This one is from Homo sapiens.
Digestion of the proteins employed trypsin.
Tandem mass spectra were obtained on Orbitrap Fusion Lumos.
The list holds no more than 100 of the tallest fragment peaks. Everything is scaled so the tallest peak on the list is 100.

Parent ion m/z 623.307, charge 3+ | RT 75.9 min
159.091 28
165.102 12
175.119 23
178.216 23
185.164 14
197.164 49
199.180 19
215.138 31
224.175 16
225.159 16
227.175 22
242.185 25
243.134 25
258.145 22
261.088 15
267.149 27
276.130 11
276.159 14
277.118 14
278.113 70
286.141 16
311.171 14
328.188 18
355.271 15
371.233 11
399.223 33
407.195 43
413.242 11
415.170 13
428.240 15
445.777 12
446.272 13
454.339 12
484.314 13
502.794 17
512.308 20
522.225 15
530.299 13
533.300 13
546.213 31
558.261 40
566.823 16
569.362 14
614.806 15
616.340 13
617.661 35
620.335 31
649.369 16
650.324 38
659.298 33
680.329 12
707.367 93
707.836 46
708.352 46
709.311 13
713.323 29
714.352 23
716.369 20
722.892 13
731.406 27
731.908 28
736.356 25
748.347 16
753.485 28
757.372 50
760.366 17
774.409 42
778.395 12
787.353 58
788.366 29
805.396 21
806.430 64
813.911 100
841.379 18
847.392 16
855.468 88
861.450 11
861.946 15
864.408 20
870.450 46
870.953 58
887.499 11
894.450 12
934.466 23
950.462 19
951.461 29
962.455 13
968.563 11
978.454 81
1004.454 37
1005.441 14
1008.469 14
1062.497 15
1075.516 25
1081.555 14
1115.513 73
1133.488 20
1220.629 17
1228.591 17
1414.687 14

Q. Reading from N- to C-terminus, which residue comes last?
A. R, arginine.

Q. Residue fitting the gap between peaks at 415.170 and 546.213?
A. The peaks are 131.043 apart, matching methionine (M) with residue mass 131.040.

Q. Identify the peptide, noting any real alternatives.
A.
* HYNMLQFQVSSSSLAR | very strong

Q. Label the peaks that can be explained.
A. 175.119 [y1], 415.170 [b3], 446.272 [y4], 533.300 [y5], 546.213 [b4], 620.335 [y6], 659.298 [b5], 707.367 [y7], 787.353 [b6], 806.430 [y8], 847.392 [b15²⁺], 1062.497 [b8], 1081.555 [y10]

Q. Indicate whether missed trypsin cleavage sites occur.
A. No.

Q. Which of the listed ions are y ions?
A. y1, y4, y5, y6, y7, y8 and y10.

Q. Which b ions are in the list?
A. b3, b4, b5, b6, b8 and b15.